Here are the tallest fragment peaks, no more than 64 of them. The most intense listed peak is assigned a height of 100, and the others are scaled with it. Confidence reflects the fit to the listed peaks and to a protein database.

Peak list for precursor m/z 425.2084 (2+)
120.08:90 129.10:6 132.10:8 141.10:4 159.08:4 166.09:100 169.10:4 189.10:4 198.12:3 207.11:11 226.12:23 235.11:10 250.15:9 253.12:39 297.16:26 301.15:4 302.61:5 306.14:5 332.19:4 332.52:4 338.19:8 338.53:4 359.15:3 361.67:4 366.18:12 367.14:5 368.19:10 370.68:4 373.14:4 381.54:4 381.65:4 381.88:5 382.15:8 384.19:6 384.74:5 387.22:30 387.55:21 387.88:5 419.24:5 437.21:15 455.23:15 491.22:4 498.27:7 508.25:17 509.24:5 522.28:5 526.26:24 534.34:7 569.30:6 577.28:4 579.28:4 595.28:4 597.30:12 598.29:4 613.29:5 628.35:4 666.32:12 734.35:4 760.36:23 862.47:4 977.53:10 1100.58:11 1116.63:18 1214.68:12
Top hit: APQASAASF [0.99]
Modified residues: none | Chemical formula: C37H56N10O13 | Share of listed intensity explained: 50% | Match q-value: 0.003 | Neutral mass: 848.402 Da
Peak assignments: 166.09 y1 | 253.12 y2 | 169.10 b2 | 297.16 b3 | 368.19 b4 | 455.23 b5 | 526.26 b6 | 597.30 b7 | 235.11 y2-H2O | 306.14 y3-H2O | 760.36 y8-H2O | 437.21 b5-H2O | 508.25 b6-H2O | 666.32 b8-H2O | 141.10 a2 | 498.27 a6 | 569.30 a7 | 159.08 int. AS | 198.12 int. PQ-CO | 226.12 int. PQ | 301.15 int. ASAA | 384.19 int. PQAS

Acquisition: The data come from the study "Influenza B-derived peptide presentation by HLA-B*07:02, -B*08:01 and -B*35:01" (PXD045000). Sample organism: Homo sapiens. Sample conditions: strain: C1R.B*07:02; material: B-lymphoblastoid cells; genotype: transfected with HLA-B*07:02; treatment: uninfected; extract: HLA class I peptides immunopurified with W6/32 antibody; fraction: pool 9. Protease treatment was omitted before the peptides were measured. Instrument | Q Exactive.